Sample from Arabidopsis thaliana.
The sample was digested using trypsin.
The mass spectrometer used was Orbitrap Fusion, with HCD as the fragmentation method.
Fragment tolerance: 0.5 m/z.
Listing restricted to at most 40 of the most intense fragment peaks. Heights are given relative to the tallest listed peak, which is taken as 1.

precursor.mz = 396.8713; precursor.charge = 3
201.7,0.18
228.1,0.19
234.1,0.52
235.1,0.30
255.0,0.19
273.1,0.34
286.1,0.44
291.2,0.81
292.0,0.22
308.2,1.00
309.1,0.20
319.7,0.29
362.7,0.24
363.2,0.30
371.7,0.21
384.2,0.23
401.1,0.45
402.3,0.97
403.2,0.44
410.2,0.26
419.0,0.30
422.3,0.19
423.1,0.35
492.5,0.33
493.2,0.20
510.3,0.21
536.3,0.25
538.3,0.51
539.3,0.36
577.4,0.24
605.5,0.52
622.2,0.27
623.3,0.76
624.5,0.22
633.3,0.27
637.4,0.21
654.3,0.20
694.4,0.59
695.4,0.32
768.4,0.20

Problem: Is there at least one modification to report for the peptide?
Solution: No modification to report.

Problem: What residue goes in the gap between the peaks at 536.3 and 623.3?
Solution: A difference of 87.0 is observed; it matches serine (S), residue mass 87.0.

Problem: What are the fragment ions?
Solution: 234.1 is y(2), 291.2 is y(3), 768.4 is y(7), 510.3 is y(9)^2, 538.3 is y(10)^2, 308.2 is b(3), 536.3 is b(5), 623.3 is b(6), 624.5 is b(6) iso1

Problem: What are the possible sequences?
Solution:
- LGHIDSFQGSK, near certain, 99%

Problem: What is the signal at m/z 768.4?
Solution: At m/z 768.4 the ion is y(7), which denotes the last 7 residues (DSFQGSK), charge 1+.

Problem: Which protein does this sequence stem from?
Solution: DExH-box ATP-dependent RNA helicase DExH15 chloroplastic (ISE2, B9DFG3), residues 769 to 779; it is shared, with other genes numbering 3.